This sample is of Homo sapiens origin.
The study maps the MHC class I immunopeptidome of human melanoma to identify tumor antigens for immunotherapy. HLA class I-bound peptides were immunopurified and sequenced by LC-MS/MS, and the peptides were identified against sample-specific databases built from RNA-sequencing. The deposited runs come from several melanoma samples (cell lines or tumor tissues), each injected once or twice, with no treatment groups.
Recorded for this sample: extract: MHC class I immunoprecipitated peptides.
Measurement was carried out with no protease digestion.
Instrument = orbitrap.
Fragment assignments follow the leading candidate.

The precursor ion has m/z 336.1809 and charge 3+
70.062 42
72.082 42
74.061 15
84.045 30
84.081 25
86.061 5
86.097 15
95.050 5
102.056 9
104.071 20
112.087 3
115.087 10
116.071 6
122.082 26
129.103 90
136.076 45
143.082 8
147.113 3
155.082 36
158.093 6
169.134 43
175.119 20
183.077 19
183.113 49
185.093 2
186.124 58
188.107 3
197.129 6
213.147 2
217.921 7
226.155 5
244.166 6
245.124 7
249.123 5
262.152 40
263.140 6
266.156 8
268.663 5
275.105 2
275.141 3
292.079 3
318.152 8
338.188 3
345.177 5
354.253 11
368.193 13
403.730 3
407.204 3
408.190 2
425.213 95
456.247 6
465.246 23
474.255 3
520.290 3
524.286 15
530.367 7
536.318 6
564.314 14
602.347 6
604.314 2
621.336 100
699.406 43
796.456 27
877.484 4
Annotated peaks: V immonium 72.082, E-H2O immonium 84.045, K-NH3 immonium 84.081, a1 102.056, R-NH3 immonium 112.087, Y immonium 136.076, y1-NH3 158.093, internal PV-CO 169.134, y1 175.119, b2-H2O 183.077, b4-NH3²⁺ 185.093, internal GK 186.124, internal PV 197.129, internal KP 226.155, y2-NH3 245.124, y2 262.152, internal VY 263.140, b4-H2O 368.193, y7²⁺ 403.730, y3-H2O 407.204, y3-NH3 408.190, y3 425.213, b5-H2O 465.246, y4 524.286, b6-H2O 564.314, y5-NH3 604.314, y5 621.336, y8 877.484
Shortlist:
* EAGKPVYSR	90%
Modified residues: none | Formula: C44H71N13O14 | Calculated monoisotopic mass: 1005.5243 Da | Precursor mass error: -3.4 ppm | Bonds covered: 7 of 8 | Protein match: Vacuolar fusion protein MON1 homolog A (MON1A, Q86VX9) | Position in protein: 260-268 | Order taken from the database: G3-K4